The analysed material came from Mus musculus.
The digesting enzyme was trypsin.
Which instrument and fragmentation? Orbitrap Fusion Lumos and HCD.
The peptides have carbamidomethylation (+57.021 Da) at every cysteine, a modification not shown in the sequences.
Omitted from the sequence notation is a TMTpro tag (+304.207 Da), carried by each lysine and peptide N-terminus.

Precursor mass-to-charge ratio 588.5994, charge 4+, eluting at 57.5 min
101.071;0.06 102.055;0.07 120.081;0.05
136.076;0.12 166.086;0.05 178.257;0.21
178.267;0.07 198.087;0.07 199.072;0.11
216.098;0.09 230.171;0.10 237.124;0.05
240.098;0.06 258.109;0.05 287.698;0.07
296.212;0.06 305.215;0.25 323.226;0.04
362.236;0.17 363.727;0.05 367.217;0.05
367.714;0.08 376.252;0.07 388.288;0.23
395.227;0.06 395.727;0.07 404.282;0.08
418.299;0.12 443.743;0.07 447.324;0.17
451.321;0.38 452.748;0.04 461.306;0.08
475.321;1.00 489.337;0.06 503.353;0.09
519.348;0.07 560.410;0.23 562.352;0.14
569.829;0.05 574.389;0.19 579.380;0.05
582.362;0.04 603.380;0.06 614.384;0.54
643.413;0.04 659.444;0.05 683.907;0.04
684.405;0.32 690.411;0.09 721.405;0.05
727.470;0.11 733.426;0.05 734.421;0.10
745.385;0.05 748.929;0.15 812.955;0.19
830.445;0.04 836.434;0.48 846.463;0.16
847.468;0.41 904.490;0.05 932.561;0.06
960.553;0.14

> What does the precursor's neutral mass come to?
Neutral mass = 4 × (m/z − 1.00728) = 2350.368 Da.

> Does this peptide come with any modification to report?
The answer is no.

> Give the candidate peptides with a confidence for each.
{"LTSDDVKEQIYK": 0.99}

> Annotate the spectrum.
  101.07 immonium Q
  102.06 immonium E
  136.08 immonium Y
  305.22 tag ion
  418.30 b1
  451.32 y1
  519.35 b2
  614.38 y2
  684.41 b7²⁺
  690.41 internal KEQ
  721.41 b4
  727.47 y3
  748.93 b8²⁺
  812.96 b9²⁺
  836.43 b5

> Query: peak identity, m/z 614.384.
Peak at m/z 614.384, assigned y2: the last 2 residues (YK), charge 1+.

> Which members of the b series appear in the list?
b1, b2, b4, b5, b7, b8 and b9.

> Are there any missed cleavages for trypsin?
Total missed: 1 (after K7).